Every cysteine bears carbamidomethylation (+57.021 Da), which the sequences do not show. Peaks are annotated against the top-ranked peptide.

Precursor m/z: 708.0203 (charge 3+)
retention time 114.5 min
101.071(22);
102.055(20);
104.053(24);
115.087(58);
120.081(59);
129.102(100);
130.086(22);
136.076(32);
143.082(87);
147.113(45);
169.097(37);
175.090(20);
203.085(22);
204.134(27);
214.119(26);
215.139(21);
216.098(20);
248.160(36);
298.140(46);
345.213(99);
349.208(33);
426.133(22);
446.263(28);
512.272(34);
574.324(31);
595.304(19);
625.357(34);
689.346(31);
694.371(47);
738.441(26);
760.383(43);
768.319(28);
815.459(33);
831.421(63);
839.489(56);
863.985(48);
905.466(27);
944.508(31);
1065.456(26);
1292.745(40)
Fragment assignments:
| m/z | ion |
|---|---|
| 102.06 | immonium E |
| 104.05 | immonium M |
| 129.10 | y_1-H2O |
| 130.09 | y_1-NH3 |
| 136.08 | immonium Y |
| 147.11 | y_1 |
| 248.16 | y_2 |
| 298.14 | int PAE |
| 345.21 | y_3 |
| 426.13 | b_3 |
| 446.26 | y_4 |
| 574.32 | y_6 |
| 689.35 | y_7 |
| 760.38 | y_8 |
| 768.32 | b_7 |
| 831.42 | y_9 |
| 944.51 | y_10 |
| 1065.46 | b_10 |
Peptide call: M[Oxidation]YDLAASPAEILAADGATPTK
Conf.: 99%
Elemental formula: C92H148N22O33S
Error: +4.3 ppm
Residues the ladder does not order: M1-D3, L4-S7, P8-E10, G16-A17

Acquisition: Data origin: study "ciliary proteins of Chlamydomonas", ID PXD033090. This one is from Chlamydomonas reinhardtii. Experimental condition: strain: 21gr (CC-1690, mt+); genotype: wild type; material: cilia. Digest: trypsin. Which instrument and fragmentation? Q Exactive HF and HCD.